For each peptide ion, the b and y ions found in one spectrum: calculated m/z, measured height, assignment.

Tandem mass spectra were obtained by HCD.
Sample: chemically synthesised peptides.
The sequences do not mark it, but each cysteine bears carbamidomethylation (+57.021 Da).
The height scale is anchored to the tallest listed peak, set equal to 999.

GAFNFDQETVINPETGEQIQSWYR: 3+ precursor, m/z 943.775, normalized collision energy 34
129.0659 / 29 [b2+]
175.1190 / 452 [y1+]
276.1343 / 90 [b3+]
338.1823 / 347 [y2+]
390.1772 / 119 [b4+]
524.2616 / 242 [y3+]
537.2456 / 137 [b5+]
611.2936 / 753 [y4+]
652.2725 / 83 [b6+]
739.3522 / 959 [y5+]
747.3546 / 302 [y12++]
780.3311 / 45 [b7+]
852.4363 / 614 [y6+]
909.3737 / 62 [b8+]
980.4948 / 548 [y7+]
1010.4214 / 89 [b9+]
1109.5375 / 265 [y8+]
1166.5588 / 883 [y9+]
1222.5739 / 49 [b11+]
1267.6066 / 999 [y10+]
1336.6168 / 42 [b12+]
1396.6492 / 206 [y11+]
1493.7019 / 663 [y12+]
1607.7449 / 182 [y13+]
1720.8290 / 59 [y14+]

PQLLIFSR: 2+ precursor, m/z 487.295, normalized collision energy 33
175.1190 / 229 [y1+]
226.1186 / 761 [b2+]
262.1510 / 42 [y2+]
339.2027 / 251 [b3+]
409.2194 / 195 [y3+]
452.2867 / 31 [b4+]
522.3035 / 337 [y4+]
635.3875 / 570 [y5+]
748.4716 / 999 [y6+]
876.5302 / 487 [y7+]

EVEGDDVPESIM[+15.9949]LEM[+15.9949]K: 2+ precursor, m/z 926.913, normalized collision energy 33
147.1128 / 357 [y1+]
229.1183 / 369 [b2+]
294.1482 / 204 [y2+]
645.2362 / 181 [b6+]
683.3102 / 122 [y5+]
1109.5217 / 999 [y9+]